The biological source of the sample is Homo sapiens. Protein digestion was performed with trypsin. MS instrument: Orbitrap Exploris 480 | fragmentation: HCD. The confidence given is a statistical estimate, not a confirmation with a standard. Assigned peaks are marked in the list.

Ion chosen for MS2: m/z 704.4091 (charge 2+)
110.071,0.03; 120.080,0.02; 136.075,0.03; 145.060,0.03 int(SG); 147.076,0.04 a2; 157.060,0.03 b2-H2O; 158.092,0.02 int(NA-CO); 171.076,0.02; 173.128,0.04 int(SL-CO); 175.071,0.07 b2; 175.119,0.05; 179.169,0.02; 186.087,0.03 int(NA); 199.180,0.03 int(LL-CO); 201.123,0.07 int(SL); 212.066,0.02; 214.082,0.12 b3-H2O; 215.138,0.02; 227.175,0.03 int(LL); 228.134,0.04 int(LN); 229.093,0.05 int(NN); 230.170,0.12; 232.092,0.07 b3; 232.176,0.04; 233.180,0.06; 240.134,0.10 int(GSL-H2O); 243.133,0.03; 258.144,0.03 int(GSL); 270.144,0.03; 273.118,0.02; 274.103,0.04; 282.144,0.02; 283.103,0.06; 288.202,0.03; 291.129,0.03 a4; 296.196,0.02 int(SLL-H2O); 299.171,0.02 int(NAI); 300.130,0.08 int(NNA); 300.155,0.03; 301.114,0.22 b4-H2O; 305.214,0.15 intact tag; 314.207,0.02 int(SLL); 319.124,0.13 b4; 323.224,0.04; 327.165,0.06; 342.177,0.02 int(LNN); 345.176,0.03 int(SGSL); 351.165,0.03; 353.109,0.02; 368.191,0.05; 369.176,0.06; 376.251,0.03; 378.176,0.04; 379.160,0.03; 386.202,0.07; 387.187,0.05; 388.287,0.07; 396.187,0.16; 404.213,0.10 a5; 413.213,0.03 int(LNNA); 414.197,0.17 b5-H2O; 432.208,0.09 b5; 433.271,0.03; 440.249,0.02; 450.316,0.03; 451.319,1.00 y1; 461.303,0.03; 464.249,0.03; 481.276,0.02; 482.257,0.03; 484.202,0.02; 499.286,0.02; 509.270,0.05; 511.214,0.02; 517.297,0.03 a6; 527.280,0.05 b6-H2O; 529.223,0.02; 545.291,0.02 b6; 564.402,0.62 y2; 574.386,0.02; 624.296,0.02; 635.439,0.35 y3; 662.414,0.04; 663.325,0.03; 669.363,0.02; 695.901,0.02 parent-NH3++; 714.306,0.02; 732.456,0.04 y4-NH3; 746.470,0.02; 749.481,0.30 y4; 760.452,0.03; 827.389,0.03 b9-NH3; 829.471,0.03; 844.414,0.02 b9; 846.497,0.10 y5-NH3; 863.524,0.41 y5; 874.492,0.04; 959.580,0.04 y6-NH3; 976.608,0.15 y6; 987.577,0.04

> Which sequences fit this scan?
SSGSLLNNAIK(+304.21) (prob. 99%)

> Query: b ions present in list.
b2, b3, b4, b5, b6 and b9.

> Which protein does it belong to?
Pregnancy zone protein (PZP, P20742), residues 1088 to 1098; it is shared, with other genes numbering 1.

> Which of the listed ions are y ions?
y1, y2, y3, y4, y5 and y6.